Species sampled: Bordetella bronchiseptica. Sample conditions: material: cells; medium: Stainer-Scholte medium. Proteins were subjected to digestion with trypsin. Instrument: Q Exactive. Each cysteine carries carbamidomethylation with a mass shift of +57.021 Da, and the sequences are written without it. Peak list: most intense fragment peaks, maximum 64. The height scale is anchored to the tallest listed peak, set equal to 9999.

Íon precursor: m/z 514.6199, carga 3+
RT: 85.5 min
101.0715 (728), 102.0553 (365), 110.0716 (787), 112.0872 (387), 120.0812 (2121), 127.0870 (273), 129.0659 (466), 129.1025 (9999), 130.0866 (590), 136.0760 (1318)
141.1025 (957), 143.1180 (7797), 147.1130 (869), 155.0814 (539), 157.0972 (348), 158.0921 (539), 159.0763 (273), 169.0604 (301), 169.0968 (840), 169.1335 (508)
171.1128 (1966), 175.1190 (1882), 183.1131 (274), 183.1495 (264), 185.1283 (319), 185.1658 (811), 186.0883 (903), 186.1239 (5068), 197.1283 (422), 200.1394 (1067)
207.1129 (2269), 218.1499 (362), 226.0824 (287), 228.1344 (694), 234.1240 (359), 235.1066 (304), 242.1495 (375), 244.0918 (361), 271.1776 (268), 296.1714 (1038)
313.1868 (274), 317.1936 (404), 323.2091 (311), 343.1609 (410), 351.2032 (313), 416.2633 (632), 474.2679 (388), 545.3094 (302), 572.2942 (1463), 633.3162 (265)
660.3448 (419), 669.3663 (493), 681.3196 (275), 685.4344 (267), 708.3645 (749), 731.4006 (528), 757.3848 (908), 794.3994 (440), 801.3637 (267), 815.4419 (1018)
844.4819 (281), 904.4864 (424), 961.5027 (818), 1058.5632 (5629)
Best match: AVGAGKPGPVYEQLR (99%)
Monoisotopic mass: 1540.8362 Da; Precursor mass error: +1.1 ppm; Backbone bonds with an ion: 9 of 14; Neutral mass: 1540.838 Da
Fragment assignments:
| m/z | ion |
|---|---|
| 175.1190 | y1 |
| 416.2633 | y3 |
| 545.3094 | y4 |
| 708.3645 | y5 |
| 904.4864 | y7 |
| 961.5027 | y8 |
| 1058.5632 | y9 |
| 171.1128 | b2 |
| 228.1344 | b3 |
| 158.0921 | y1-NH3 |
| 271.1776 | y2-NH3 |
| 143.1180 | a2 |
| 200.1394 | a3 |
| 186.0883 | int. GAG |
| 351.2032 | int. PGPV |
| 101.0715 | Imm-Q |
| 102.0553 | Imm-E |
| 112.0872 | Imm-R-NH3 |
| 136.0760 | Imm-Y |